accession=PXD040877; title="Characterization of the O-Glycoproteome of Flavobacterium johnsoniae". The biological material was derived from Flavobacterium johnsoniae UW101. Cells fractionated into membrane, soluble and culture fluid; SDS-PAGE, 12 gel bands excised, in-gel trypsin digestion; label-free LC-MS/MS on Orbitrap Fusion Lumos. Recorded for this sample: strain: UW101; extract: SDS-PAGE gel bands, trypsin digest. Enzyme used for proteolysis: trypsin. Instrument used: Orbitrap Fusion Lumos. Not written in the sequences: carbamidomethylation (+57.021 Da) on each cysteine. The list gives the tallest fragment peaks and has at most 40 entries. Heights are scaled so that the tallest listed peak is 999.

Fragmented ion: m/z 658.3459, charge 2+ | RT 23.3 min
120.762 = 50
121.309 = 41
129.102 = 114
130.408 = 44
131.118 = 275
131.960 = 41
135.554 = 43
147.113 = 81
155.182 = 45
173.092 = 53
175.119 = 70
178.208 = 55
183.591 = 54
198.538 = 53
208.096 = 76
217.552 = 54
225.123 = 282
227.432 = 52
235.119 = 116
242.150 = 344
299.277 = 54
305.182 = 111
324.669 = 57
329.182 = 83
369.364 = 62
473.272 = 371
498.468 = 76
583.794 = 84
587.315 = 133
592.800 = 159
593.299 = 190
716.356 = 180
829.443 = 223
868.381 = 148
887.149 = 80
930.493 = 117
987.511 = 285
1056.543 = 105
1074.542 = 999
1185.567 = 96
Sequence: IQSGTLENPASAK
Conf.: 0.99
PTMs: none
Elemental formula: C55H94N16O21
Mass error: -0.5 ppm
Bonds covered: 9 of 12
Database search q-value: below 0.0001
From protein: Leucine-rich repeat-containing protein, typical subtype (Fjoh_3247, A5FEV4)
Position in protein: 2104-2116
Species: Flavobacterium johnsoniae
Ion assignments: y1-H2O = 129.102, y1 = 147.113, b2-NH3 = 225.123, b2 = 242.150, y3 = 305.182, b3 = 329.182, y5 = 473.272, y6 = 587.315, y12-H2O^2 = 592.800, y12-H2O^2 13C = 593.299, y7 = 716.356, y8 = 829.443, y9 = 930.493, y10 = 987.511, y11 = 1074.542, y12-NH3 = 1185.567